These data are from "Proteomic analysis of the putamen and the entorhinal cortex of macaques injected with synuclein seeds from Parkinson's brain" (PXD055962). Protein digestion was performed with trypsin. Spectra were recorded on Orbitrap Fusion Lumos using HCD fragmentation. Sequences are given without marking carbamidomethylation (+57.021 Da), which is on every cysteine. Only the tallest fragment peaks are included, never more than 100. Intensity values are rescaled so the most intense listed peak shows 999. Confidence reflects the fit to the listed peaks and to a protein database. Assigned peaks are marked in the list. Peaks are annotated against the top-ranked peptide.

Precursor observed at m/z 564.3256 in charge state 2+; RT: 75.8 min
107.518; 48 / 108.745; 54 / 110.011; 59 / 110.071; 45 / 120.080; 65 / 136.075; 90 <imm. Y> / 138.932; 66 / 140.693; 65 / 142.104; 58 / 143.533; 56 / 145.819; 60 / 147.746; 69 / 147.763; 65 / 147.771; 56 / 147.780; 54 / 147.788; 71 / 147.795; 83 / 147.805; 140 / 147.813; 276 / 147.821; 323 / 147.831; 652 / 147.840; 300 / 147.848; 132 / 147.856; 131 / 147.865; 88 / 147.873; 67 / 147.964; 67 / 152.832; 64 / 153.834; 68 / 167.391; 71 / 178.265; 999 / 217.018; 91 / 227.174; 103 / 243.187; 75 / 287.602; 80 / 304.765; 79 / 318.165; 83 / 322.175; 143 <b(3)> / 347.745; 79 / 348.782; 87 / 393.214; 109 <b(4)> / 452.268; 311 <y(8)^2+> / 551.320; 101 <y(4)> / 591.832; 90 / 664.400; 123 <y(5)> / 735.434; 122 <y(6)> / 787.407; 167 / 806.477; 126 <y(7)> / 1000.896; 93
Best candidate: (pyro)-QLPAAILYQK - 0.99
Modified residues: cyclisation to pyroglutamate on the N-terminus
Monoisotopic mass: 1126.6386 Da
Protein: Protein piccolo (PCLO, A0A8I5NH78)
Location: 4146-4155
Neutral mass: 1126.637 Da
Order not fixed by the main ion series: Q1-L2, L7-K10